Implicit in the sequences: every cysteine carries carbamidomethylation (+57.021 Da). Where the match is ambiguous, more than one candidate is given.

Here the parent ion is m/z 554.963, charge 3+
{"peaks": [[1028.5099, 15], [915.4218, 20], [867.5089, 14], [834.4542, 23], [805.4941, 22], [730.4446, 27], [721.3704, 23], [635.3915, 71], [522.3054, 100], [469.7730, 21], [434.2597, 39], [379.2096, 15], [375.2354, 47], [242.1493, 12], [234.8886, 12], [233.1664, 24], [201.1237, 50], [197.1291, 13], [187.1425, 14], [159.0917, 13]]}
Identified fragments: a2 = 201.1237; y3 = 375.2354; y4 = 522.3054; y5 = 635.3915; y7 = 805.4941; b8 = 915.4218; b9 = 1028.5099
Sequence: DLEKNEEGILFVTR, probability 0.90
Modifications: none
Molecular formula: C73H119N19O25
Calculated mass: 1661.8625 Da
Backbone bonds with an ion: 5 of 13
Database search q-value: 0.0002
Observed mass: 1661.867 Da

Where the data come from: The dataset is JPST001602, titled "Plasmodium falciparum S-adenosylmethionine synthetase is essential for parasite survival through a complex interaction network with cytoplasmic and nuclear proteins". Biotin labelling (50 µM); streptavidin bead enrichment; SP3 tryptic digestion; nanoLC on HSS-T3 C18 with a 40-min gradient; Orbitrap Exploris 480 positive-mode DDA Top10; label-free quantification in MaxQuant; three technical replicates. Sample conditions: organism: Plasmodium falciparum; strain: NF54; extract: streptavidin pull-down of biotinylated proteins; method: nanoLC-MS/MS Orbitrap Exploris 480 DDA positive mode. The protein sample was treated with trypsin for digestion. Fragmentation type: HCD.